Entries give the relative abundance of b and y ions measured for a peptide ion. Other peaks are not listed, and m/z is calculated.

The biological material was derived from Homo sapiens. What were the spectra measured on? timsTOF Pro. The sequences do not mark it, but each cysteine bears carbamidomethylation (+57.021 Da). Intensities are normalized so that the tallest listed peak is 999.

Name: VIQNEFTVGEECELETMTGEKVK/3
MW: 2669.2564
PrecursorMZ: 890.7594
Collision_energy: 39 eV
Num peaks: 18
341.218 443 b3
447.242 786 y8++
560.340 928 y5
584.304 254 b5
661.388 296 y6
712.842 508 y12++
832.420 384 b7
870.395 396 y15++
893.476 301 y8
919.929 692 y16++
970.453 609 y17++
1022.519 367 y9
1043.987 343 y18++
1108.509 633 y19++
1135.603 414 y10
1165.530 999 y20++
1229.559 390 y21++
1264.645 284 y11

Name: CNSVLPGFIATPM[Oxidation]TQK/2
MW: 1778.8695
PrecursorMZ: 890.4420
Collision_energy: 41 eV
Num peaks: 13
275.171 999 y2
362.113 992 b3
376.219 73 y3
461.181 73 b4
574.265 605 b5
620.307 554 y5
721.355 583 y6
792.392 685 y7
905.476 569 y8
988.492 379 b9
1059.529 146 b10
1109.566 445 y10
1206.619 87 y11

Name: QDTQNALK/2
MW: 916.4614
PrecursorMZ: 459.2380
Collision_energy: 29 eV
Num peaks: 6
331.234 672 y3
445.277 345 y4
573.336 999 y5
587.242 486 b5
674.383 831 y6
771.363 796 b7

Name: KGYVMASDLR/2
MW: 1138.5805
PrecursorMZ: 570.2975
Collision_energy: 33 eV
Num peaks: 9
288.203 629 y2
403.230 637 y3
490.262 401 y4
561.299 724 y5
579.296 677 b5
692.340 841 y6
791.408 999 y7
954.471 472 y8
1011.493 338 y9

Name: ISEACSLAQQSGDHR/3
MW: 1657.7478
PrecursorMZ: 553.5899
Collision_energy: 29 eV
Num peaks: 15
312.178 677 y2
401.203 702 b4
484.226 462 y4
571.258 660 y5
648.266 644 b6
665.302 949 y12++
699.317 999 y6
729.823 644 y13++
773.339 982 y14++
827.375 74 y7
832.387 495 b8
898.413 619 y8
1011.497 685 y9
1098.529 347 y10
1258.559 570 y11

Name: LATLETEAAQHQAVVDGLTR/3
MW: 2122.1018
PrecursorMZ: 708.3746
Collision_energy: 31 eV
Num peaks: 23
286.176 324 b3
399.260 337 b4
446.272 457 y4
528.303 351 b5
548.299 999 y10++
561.299 529 y5
583.296 926 b11++
647.325 734 b12++
647.847 556 y12++
660.367 701 y6
682.844 919 b13++
683.365 503 y13++
747.887 767 y14++
759.436 622 y7
781.912 119 b15++
798.410 576 y15++
829.430 390 b8
830.473 238 y8
862.932 800 y16++
919.474 933 y17++
958.532 430 y9
969.998 979 y18++
1005.516 582 y19++

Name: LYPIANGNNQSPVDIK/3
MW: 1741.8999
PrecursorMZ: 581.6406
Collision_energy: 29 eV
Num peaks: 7
375.224 873 y3
393.721 81 y7++
571.345 562 y5
658.377 999 y6
733.884 681 y14++
786.436 725 y7
900.479 459 y8

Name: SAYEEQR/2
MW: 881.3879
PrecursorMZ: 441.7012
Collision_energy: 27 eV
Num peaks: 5
303.178 820 y2
432.220 572 y3
561.263 958 y4
724.326 999 y5
795.363 503 y6

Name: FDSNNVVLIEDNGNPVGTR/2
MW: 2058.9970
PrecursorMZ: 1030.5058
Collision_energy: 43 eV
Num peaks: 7
529.309 768 y5
578.221 883 b5
643.352 826 y6
677.289 999 b6
776.357 751 b7
889.441 883 b8
1002.525 380 b9

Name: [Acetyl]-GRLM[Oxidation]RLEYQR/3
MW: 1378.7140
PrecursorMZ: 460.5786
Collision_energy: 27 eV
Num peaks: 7
466.241 764 y3
506.256 999 y7++
562.798 668 y8++
595.283 326 y4
672.361 497 b5
1011.504 417 y7
1124.588 176 y8